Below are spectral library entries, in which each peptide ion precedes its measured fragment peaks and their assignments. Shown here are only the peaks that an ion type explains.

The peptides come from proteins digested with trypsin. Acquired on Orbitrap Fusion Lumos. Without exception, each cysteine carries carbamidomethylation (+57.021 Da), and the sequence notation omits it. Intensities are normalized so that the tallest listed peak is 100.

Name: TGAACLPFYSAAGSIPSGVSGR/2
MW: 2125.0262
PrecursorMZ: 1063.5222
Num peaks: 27
120.080 4 F immonium
133.042 3 C(cam) immonium
158.092 7 y1-NH3
159.077 7 b2
175.119 23 y1
212.102 3 b3-H2O
217.132 5 int(PF-CO)
230.114 14 b3
245.127 7 int(PF)
274.121 4 int(CL)
283.140 9 b4-H2O
298.179 6 int(SIP)
301.148 6 b4
319.171 7 y3
341.180 4 int(PSGV)
461.182 5 b5
546.269 4 a6
574.263 5 b6
642.326 7 y7-NH3
659.347 38 y7
772.441 5 y8
916.492 13 y10
987.536 10 y11
1058.561 9 y12
1145.582 21 y13
1308.658 12 y14
1552.772 100 y16
Chance of being right: 99%

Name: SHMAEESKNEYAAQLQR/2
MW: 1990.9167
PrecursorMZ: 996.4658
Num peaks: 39
110.071 5 H immonium
175.119 11 y1
197.103 9 a2
203.083 3 int(MA)
207.087 5 b2-H2O
216.133 4 int(SK)
225.098 100 b2
303.178 4 y2
332.129 4 int(MAE)
338.126 11 b3-H2O
356.138 67 b3
416.263 6 y3
427.173 19 b4
461.168 3 int(MAEE)
528.223 4 a5
544.317 6 y4
556.219 17 b5
610.832 3 y10 2+
615.355 10 y5
685.258 13 b6
686.396 15 y6
754.286 5 b7-H2O
772.305 5 b7
818.887 3 y14 2+
849.454 27 y7
875.917 3 y15-NH3 2+
884.420 7 y15 2+
952.952 7 y16 2+
960.490 4 y8-H2O
978.493 19 y8
1075.509 4 y9-NH3
1092.543 45 y9
1220.636 17 y10
1289.659 3 y11-H2O
1307.664 30 y11
1436.691 22 y12
1565.745 21 y13
1636.789 31 y14
1767.828 11 y15
Chance of being right: 99%

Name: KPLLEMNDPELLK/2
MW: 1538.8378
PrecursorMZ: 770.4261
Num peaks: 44
129.102 25 y1-H2O
130.086 12 y1-NH3
147.113 24 y1
183.149 16 int(PL-CO)
199.107 4 int(PE-CO)
209.128 4 b2-NH3
211.144 20 int(PL)
226.155 13 b2
227.102 16 int(PE)
242.186 4 y2-H2O
243.134 3 int(LE)
260.196 23 y2
321.228 17 b3-H2O
324.227 10 int(PLL)
339.238 16 b3
340.186 25 int(PEL)
373.280 15 y3
452.323 15 b4
453.269 18 int(PLLE)
581.366 13 b5
599.375 100 y5
712.407 7 b6
714.403 6 y6
826.446 6 b7
828.445 8 y7
923.465 9 b8-H2O
924.449 16 b8-NH3
941.473 69 b8
959.484 18 y8
1070.515 5 y9-H2O
1088.527 26 y9
1139.577 6 a10
1149.563 6 b10-H2O
1150.546 4 b10-NH3
1151.556 4 b10-NH3 13C
1167.570 36 b10
1201.612 26 y10
1252.660 4 a11
1263.632 3 b11-NH3
1280.652 17 b11
1314.692 17 y11
1393.734 7 b12
1411.750 30 y12
1539.842 43 precursor
Chance of being right: 99%